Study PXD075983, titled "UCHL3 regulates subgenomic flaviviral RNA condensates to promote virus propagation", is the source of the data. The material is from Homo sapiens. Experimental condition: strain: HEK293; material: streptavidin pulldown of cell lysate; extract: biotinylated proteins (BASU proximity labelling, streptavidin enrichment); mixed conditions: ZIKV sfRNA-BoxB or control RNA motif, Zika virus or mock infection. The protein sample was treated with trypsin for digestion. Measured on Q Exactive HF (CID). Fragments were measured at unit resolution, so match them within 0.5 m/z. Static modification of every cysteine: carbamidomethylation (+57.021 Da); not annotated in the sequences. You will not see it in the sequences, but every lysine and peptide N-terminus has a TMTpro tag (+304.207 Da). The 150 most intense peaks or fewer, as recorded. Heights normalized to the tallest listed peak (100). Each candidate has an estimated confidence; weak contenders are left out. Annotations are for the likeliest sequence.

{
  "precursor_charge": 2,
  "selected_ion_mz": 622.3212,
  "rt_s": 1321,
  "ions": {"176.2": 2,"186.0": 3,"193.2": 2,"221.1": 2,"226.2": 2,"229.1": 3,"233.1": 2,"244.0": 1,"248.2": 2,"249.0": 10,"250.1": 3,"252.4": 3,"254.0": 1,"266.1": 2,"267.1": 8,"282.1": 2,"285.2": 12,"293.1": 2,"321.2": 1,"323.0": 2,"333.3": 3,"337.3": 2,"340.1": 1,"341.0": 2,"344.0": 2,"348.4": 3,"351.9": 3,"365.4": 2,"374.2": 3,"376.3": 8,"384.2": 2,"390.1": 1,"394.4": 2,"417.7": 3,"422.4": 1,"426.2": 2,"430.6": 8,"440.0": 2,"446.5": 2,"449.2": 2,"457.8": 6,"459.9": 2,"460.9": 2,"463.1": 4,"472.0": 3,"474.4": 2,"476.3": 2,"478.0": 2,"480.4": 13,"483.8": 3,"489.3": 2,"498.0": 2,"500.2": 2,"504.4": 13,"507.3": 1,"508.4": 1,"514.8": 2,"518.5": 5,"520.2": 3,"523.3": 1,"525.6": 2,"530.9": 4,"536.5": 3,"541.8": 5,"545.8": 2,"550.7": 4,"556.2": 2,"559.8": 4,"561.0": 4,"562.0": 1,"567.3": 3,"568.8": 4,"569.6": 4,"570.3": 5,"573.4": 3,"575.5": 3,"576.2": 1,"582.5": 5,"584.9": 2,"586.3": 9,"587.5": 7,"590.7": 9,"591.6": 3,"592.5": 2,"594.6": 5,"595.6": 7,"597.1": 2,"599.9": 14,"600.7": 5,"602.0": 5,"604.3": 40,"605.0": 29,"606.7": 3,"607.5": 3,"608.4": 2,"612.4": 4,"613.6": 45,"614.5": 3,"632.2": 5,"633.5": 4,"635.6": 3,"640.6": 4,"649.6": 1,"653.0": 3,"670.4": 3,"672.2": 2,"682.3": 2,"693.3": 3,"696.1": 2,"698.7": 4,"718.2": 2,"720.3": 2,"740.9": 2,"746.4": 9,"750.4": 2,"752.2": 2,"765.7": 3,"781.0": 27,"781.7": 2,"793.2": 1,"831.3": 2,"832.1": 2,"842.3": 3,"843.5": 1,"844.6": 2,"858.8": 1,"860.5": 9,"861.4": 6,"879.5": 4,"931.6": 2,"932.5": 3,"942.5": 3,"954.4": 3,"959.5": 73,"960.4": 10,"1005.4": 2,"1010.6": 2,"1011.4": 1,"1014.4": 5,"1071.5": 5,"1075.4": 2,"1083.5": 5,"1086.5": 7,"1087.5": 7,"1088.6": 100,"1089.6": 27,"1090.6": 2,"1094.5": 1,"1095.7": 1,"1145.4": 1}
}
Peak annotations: y2 +EH 285.2, b1 +A 376.3, b2 +Q 504.4, b4 +QN 746.4, b5 +N 860.5, b6 +V 959.5, b7 +E 1088.6, y2-18 267.1, b6-17 942.5, a2 476.3, a3 604.3, precursor-18^2 613.6, b5 M+1 861.4, b6 M+1 960.4, b7 M+1 1089.6
Suggested sequence: AQQNNVEH
Confidence: almost certain, 99%
Next best: none found
Modified residues: only the fixed ones | Formula: C45[13C]7H83N15[15N]2O18 | Theoretical neutral mass: 1242.6278 Da | Mass error: +0.1 ppm | Intensity explained: 44% | Backbone bonds with an ion: 6 of 7 | Source protein: Small ribosomal subunit protein eS7 (RPS7, P62081) | Protein's organism: Homo sapiens | Peptide ends: one end was not made by the enzyme | Order taken from the database: Q3-N4